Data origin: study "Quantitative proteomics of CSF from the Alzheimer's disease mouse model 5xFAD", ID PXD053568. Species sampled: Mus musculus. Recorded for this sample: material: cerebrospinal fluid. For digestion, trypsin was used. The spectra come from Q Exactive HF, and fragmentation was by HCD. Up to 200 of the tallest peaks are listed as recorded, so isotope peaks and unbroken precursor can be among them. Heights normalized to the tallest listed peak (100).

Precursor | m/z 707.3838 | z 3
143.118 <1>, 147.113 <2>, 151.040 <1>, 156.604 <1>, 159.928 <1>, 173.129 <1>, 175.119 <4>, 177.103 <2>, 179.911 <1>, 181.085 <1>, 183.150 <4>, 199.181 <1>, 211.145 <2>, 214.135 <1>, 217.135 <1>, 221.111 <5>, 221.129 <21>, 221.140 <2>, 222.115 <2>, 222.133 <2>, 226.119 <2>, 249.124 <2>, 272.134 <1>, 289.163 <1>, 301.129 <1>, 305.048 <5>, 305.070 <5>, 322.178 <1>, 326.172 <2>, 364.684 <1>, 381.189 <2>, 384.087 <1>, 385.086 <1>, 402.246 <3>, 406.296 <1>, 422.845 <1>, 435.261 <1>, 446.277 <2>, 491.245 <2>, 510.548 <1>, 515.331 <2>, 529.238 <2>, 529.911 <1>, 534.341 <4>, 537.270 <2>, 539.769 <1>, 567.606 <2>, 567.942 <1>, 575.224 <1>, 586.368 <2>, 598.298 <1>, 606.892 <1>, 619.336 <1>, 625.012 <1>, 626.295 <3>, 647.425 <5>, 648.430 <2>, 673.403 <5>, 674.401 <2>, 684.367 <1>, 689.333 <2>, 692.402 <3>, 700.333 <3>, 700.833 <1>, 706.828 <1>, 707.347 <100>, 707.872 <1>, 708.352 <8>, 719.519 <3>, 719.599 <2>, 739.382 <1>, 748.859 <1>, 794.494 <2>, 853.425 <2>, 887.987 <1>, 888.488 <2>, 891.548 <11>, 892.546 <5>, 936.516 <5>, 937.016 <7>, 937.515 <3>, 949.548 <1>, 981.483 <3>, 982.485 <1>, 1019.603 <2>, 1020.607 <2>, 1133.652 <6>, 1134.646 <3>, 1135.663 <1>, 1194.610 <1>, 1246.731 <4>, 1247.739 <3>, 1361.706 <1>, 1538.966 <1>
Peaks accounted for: 175.119 (y1), 221.129 (a2), 222.133 (a2 13C), 249.124 (b2), 326.172 (internal-PLD), 446.277 (y7++), 529.238 (internal-LDYH), 534.341 (y4), 626.295 (internal-PLDYH), 647.425 (y5), 648.430 (y5 13C), 692.402 (y11++), 739.382 (internal-PLDYHL), 794.494 (y6), 887.987 (y14++), 888.488 (y14++ 13C), 891.548 (y7), 892.546 (y7 13C), 936.516 (y15++), 937.016 (y15++ 13C), 937.515 (y15++ 13C2), 1019.603 (y8), 1020.607 (y8 13C), 1133.652 (y9), 1134.646 (y9 13C), 1246.731 (y10), 1247.739 (y10 13C)
What it could be:
1. TFPLDYHLNQPFLFVLR (moderate)
2. TFPLDYHLNQPFIFVLR (very weak)
Observed mass: 2119.130 Da